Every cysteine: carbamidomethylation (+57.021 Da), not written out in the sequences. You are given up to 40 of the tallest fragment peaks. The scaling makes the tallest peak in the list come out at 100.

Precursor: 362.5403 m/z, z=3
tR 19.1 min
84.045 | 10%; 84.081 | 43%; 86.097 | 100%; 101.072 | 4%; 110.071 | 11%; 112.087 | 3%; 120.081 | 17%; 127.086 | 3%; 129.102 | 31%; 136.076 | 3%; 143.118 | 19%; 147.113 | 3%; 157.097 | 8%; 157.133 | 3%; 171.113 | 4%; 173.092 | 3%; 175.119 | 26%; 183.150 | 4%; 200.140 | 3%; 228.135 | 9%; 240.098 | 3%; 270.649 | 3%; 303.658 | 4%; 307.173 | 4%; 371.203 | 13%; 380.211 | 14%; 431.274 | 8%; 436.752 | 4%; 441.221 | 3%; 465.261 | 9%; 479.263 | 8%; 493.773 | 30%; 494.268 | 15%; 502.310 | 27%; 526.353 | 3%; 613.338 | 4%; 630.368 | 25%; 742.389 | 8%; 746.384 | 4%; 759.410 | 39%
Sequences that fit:
* VGGIEQAQKR, probability 0.99
Modifications: none
Monoisotopic mass: 1084.5989 Da
Mass error: +0.2 ppm
Explained peaks:
ion	m/z
immonium E-H2O	84.045
immonium K-NH3	84.081
immonium L/I	86.097
immonium Q	101.072
immonium R-NH3	112.087
a2	129.102
internal GI-CO	143.118
b2	157.097
internal GI	171.113
y1	175.119
internal GGI	228.135
y5-NH3++	307.173
y6-H2O++	371.203
y6++	380.211
y3	431.274
y7++	436.752
y8++	465.261
y9++	493.773
y4	502.310
y5-NH3	613.338
y5	630.368
y6-NH3	742.389
y6	759.410

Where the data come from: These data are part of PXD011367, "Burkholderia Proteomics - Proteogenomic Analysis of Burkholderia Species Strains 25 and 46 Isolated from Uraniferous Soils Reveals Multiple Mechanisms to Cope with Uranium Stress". Material from Burkholderia sp. H5.7(2011) was analysed. The sample: strain: SRS-46; genome: SAMN08567954; material: cells; treatment: uranyl nitrate; dose: 1000 µM uranium; time: 1 day; medium: 4 M medium with 0.04% yeast extract. Digested with trypsin. Recorded on Q Exactive.